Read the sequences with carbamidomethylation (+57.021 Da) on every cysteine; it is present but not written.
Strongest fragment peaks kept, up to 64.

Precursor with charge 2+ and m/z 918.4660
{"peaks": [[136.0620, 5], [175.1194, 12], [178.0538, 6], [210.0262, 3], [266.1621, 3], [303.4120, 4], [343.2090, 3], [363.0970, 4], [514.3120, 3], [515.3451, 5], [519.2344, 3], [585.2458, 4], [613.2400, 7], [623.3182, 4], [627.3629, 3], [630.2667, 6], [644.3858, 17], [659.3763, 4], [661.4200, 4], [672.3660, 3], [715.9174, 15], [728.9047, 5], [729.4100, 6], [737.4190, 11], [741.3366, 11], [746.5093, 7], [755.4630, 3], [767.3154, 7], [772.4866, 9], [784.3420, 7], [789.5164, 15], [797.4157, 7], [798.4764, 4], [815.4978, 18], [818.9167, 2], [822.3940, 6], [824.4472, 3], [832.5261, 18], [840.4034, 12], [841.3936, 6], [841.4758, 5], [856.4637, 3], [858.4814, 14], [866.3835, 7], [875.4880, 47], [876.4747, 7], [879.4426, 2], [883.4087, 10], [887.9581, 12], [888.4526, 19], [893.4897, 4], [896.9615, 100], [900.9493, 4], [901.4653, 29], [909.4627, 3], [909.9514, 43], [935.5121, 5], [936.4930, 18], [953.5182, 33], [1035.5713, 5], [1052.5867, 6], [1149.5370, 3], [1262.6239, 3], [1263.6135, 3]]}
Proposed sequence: CSDLHK(carb)VPPDELRAR
Assignment confidence: 90%
Close rivals: none found
Theoretical neutral mass: 1834.9108 Da; Intensity explained: 33%; Cleavages seen: 8 of 14; Source protein: RsbT co-antagonist protein RsbRD N-terminal domain-containing protein (NITINOP_2676, A0A0S4KW83); Neutral mass: 1834.917 Da
Identified fragments:
175.1194 → y1
363.0970 → b3
515.3451 → y4
585.2458 → a5
613.2400 → b5
627.3629 → y5-NH3
644.3858 → y5
672.3660 → y11-NH3++
728.9047 → y12-NH3++
729.4100 → y12-NH3++ M+1
737.4190 → y12++
767.3154 → b6-NH3
784.3420 → b6
856.4637 → y7
866.3835 → b7-NH3
883.4087 → b7
909.4627 → prec-H2O++
909.9514 → prec-NH3++
935.5121 → y8-H2O
936.4930 → y8-NH3
953.5182 → y8
1052.5867 → y9

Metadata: The material is from Candidatus Nitrospira inopinata. The protein sample was treated with trypsin for digestion. The fragmentation method was HCD, and the measurements were made on Q Exactive HF.